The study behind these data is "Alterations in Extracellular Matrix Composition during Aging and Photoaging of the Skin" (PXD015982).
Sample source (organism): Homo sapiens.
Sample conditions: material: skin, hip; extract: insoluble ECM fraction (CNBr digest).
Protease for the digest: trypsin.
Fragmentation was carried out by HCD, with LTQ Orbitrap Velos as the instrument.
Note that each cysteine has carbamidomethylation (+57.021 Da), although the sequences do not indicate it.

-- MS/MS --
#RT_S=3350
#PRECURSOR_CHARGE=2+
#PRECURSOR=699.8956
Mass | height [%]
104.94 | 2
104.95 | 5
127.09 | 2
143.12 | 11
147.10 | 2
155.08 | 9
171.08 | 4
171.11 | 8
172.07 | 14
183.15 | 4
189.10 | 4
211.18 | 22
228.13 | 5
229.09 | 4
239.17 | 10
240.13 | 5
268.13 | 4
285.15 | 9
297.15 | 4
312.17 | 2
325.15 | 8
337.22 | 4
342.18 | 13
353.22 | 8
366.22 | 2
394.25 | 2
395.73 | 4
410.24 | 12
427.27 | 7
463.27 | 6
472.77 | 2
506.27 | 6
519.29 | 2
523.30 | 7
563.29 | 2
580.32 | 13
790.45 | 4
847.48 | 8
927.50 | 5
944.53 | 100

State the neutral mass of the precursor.
1397.777 Da, calculated as (m/z − 1.00728) × 2.

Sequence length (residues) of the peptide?
Residue count: 15.

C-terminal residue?
R, arginine.

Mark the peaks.
523.30 is y(5); 580.32 is y(6); 790.45 is y(8); 395.73 is y(8)++; 847.48 is y(9); 944.53 is y(10); 472.77 is y(10)++; 171.11 is b(2); 285.15 is b(3); 342.18 is b(4); 312.17 is y(3)-NH3; 506.27 is y(5)-NH3; 563.29 is y(6)-NH3; 927.50 is y(10)-NH3; 268.13 is b(3)-NH3; 325.15 is b(4)-NH3; 143.12 is a(2); 127.09 is int(PG-CO); 155.08 is int(PG); 172.07 is int(NG); 228.13 is int(LN); 519.29 is int(PGPIGP)

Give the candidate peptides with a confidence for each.
GLNGLPGPIGPPGPR
Estimated confidence: 0.99